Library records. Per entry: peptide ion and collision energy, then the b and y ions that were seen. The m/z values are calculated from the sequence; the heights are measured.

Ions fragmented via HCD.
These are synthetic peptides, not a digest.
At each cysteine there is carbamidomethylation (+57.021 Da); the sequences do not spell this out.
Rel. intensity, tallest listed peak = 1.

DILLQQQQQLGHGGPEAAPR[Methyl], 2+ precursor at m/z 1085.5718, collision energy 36
189.135 : 0.29 [y1]
229.118 : 1.00 [b2]
286.187 : 0.36 [y2]
342.202 : 0.76 [b3]
357.224 : 0.13 [y3]
428.262 : 0.31 [y4]
455.286 : 0.25 [b4]
654.357 : 0.10 [y6]
711.378 : 0.13 [y7]
768.400 : 0.75 [y8]
905.459 : 0.42 [y9]
962.480 : 0.89 [y10]
1075.564 : 0.41 [y11]
1203.623 : 0.21 [y12]
1331.682 : 0.29 [y13]
1459.740 : 0.25 [y14]
1587.799 : 0.21 [y15]

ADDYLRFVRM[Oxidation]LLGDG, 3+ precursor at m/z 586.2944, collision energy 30
187.071 : 0.51 [b2]
191.066 : 0.45 [y2]
248.088 : 0.15 [y3]
302.098 : 0.21 [b3]
361.172 : 0.05 [y4]
568.796 : 0.06 [b9 2+]
590.319 : 0.08 [y10 2+]
642.314 : 0.15 [b10 2+]
646.861 : 0.18 [y11 2+]
698.856 : 0.54 [b11 2+]
728.392 : 0.34 [y12 2+]
755.398 : 0.64 [b12 2+]
777.392 : 0.21 [y7]
783.909 : 0.64 [b13 2+]
785.906 : 1.00 [y13 2+]
841.422 : 0.48 [b14 2+]
843.419 : 0.58 [y14 2+]

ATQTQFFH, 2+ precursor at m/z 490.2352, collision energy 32
156.077 : 1.00 [y1]
173.092 : 0.29 [b2]
289.640 : 0.01 [y4 2+]
301.151 : 0.02 [b3]
303.145 : 0.61 [y2]
340.164 : 0.05 [y5 2+]
402.198 : 0.03 [b4]
404.193 : 0.02 [y6 2+]
450.214 : 0.43 [y3]
454.717 : 0.03 [y7 2+]
578.272 : 0.15 [y4]
679.320 : 0.62 [y5]
807.378 : 0.14 [y6]
908.426 : 0.02 [y7]

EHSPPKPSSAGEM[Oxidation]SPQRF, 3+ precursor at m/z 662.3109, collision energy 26
267.109 : 0.68 [b2]
354.141 : 0.32 [b3]
391.187 : 0.04 [y6 2+]
509.751 : 0.04 [b10 2+]
547.299 : 0.18 [y4]
602.783 : 0.07 [b12 2+]
634.331 : 0.18 [y5]
655.296 : 0.18 [y12 2+]
676.301 : 0.07 [b13 2+]
719.817 : 0.07 [b14 2+]
767.870 : 0.07 [y14 2+]
781.366 : 0.11 [y6]
816.396 : 1.00 [y15 2+]
859.912 : 0.86 [y16 2+]
860.426 : 0.61 [b8]
967.430 : 0.11 [y8]
1309.584 : 0.04 [y12]

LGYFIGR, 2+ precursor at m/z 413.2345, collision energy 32
171.113 : 0.09 [b2]
175.119 : 0.17 [y1]
232.140 : 0.12 [y2]
334.176 : 0.04 [b3]
345.224 : 0.32 [y3]
481.245 : 0.01 [b4]
492.293 : 0.58 [y4]
655.356 : 0.38 [y5]
712.378 : 1.00 [y6]

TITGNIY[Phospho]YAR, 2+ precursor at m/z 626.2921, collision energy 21
175.119 : 0.02 [y1]
215.139 : 0.39 [b2]
246.156 : 0.02 [y2]
316.187 : 0.12 [b3]
373.208 : 0.02 [b4]
409.219 : 0.03 [y3]
440.192 : 0.02 [y6 2+]
487.251 : 0.03 [b5]
519.226 : 1.00 [y8 2+]
575.768 : 0.04 [y9 2+]
600.335 : 0.04 [b6]
652.249 : 0.24 [y4]
765.333 : 0.08 [y5]
879.376 : 0.06 [y6]
936.398 : 0.19 [y7]
1037.445 : 0.62 [y8]

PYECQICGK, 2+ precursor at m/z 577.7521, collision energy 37
147.113 : 0.15 [y1]
204.134 : 0.28 [y2]
261.123 : 0.34 [b2]
364.165 : 1.00 [y3]
390.166 : 0.21 [b3]
477.249 : 0.33 [y4]
550.197 : 0.09 [b4]
605.308 : 0.11 [y5]
678.255 : 0.13 [b5]
765.338 : 0.35 [y6]
894.381 : 0.39 [y7]
1057.444 : 0.43 [y8]